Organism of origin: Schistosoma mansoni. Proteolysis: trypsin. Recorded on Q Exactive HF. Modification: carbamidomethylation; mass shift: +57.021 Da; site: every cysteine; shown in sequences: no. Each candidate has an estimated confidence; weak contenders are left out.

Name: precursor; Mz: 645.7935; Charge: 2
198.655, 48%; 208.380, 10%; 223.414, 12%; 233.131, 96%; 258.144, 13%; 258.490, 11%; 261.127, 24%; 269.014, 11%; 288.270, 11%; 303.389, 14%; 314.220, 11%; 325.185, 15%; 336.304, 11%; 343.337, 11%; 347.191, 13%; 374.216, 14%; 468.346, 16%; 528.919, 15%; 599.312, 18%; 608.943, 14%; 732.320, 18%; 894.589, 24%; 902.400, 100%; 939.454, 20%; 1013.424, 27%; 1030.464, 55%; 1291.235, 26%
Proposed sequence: M[+15.9949]LQDMATHAEK (prob. 90%)
Formula: C52H87N15O19S2 | Calculated monoisotopic mass: 1289.5744 Da | Precursor mass error: -1.5 ppm | Intensity explained: 52% | Bonds covered: 3 of 10 | Protein: Spectrin beta chain (A0A3Q0KNV9) | Location: 1444-1454 | Species: Schistosoma mansoni | Precursor neutral mass: 1289.572 Da
What each peak is: 233.131 = a2, 258.144 = y2-H2O, 261.127 = b2, 325.185 = b3-CH4SO, 347.191 = y3, 902.400 = y8, 1013.424 = y9-NH3, 1030.464 = y9